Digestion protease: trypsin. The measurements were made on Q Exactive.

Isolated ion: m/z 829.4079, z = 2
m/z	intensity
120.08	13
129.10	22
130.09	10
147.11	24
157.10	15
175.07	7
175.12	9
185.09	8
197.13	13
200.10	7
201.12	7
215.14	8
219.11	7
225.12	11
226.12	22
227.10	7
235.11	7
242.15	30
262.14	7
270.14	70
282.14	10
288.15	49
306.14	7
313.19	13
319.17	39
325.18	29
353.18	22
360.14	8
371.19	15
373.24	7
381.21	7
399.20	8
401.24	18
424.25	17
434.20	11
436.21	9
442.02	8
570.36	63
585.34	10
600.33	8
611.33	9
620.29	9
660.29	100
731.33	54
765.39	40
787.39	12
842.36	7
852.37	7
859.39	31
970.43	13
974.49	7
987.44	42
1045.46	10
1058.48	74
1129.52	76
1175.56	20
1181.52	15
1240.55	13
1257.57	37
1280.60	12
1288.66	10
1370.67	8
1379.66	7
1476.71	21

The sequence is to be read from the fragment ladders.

The precursor m/z of 829.4079 at charge 2+ translates to a neutral mass of 1656.801 Da.

y ladder, read from the C-terminal end, beginning with water plus a proton (19.018):
y1 175.12: +156.10 = R
y3 319.17: +144.05 = a gap that fits G + S (order open)
y4 434.20: +115.03 = D
y6 660.29: +226.09 = a gap that fits E + P (order open)
y7 731.33: +71.04 = A
y8 859.39: +128.06 = Q
y9 987.44: +128.05 = Q
y10 1058.48: +71.04 = A
y11 1129.52: +71.04 = A
y12 1257.57: +128.05 = Q
y13 1370.67: +113.10 = L/I
Final y -> MH+: 287.14 = a gap that fits M + R, or T + W (order open)

Starting from a proton (1.007), the b series reads from the N-terminus:
b2 175.07: +174.06 = a gap consistent with S + S
b3 288.15: +113.08 = L/I
b4 401.24: +113.09 = L/I
b6 600.33: +199.09 = a gap that fits A + Q (order open)

So far the sequence reads [174.06]LLQAAQQA[226.09]D[144.05]R, with masses in place of the unread parts. Leu and Ile weigh the same, so both are written L.

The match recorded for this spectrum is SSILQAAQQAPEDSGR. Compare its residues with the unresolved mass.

- SS: calculated 174.064, observed 174.06
- PE: calculated 226.095, observed 226.09
- SG: calculated 144.053, observed 144.05
Calculated mass 1656.807 Da; observed 1656.801 Da.

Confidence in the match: 99%
Assigned peaks: 175.12: y1, 319.17: y3, 434.20: y4, 660.29: y6, 731.33: y7, 859.39: y8, 987.44: y9, 1058.48: y10, 1129.52: y11, 1257.57: y12, 1370.67: y13, 175.07: b2, 288.15: b3, 401.24: b4, 600.33: b6, 842.36: y8-NH3, 1240.55: y12-NH3, 620.29: y12-H2O++, 270.14: b3-H2O, 373.24: a4, 200.10: int QA, 201.12: int SI, 227.10: int PE, 242.15: int LQ, 313.19: int LQA, 399.20: int QAAQ